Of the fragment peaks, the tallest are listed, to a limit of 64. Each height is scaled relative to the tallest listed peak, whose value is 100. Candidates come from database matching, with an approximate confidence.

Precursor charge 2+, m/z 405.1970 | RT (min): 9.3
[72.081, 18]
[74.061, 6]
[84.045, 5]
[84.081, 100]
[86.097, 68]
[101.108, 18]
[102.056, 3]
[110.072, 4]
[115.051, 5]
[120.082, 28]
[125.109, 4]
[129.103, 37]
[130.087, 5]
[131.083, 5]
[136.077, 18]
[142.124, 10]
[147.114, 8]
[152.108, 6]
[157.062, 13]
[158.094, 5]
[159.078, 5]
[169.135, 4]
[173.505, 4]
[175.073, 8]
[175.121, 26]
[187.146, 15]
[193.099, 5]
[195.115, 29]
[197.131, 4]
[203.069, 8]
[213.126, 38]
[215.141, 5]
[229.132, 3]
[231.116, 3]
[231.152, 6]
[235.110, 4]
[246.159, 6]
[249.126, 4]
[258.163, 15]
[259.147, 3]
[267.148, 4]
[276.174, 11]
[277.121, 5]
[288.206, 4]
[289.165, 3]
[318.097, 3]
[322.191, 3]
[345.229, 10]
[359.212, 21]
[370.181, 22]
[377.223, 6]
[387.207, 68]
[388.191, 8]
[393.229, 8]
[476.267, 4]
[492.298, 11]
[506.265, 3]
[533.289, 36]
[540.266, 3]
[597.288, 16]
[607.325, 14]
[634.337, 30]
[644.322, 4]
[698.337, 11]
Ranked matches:
1. SDDFVAR, 99%
Calculated monoisotopic mass: 808.3715 Da | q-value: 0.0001 | Source protein: Broad-specificity phosphatase YOR283W (YOR283W, Q12040) | Organism: Saccharomyces cerevisiae
Marked peaks:
m/z 120.08: F immonium
m/z 175.12: y1
m/z 72.08: V immonium
m/z 607.33: y5
m/z 492.30: y4
m/z 345.23: y3
m/z 175.07: a2
m/z 203.07: b2
m/z 246.16: y2
m/z 158.09: y1-NH3
m/z 229.13: y2-NH3
m/z 318.10: b3

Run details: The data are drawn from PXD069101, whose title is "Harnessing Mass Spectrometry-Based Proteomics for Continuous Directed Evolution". The origin of the sample is Saccharomyces cerevisiae. Peptides were generated by digestion with trypsin. For these spectra the fragmentation method was HCD.